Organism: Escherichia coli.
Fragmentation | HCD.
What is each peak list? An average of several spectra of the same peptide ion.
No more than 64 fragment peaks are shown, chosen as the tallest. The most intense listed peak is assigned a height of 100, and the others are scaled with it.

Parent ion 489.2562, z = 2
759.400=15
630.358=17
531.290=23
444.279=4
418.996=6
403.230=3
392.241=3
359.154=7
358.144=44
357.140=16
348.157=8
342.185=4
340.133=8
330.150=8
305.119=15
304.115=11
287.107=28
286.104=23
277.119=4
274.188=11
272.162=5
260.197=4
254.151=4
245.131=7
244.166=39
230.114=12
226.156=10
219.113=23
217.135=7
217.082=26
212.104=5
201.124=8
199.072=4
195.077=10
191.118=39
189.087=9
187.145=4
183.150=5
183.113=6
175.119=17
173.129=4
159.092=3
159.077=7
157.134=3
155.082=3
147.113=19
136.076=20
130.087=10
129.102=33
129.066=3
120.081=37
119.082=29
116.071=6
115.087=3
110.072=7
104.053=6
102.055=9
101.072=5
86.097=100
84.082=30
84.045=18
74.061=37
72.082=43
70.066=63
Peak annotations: 72.08 is V immonium, 84.05 is E-H2O immonium, 102.06 is E immonium, 120.08 is F immonium, 175.12 is y1, 191.12 is a2, 219.11 is b2, 274.19 is y2, 348.16 is b3, 403.23 is y3, 531.29 is y5, 630.36 is y6, 759.40 is y7
Shortlist:
* AFEVGAEVR (99%)
Calculated monoisotopic mass: 976.4978 Da; Matched intensity: 26%; Backbone bonds with an ion: 6 of 8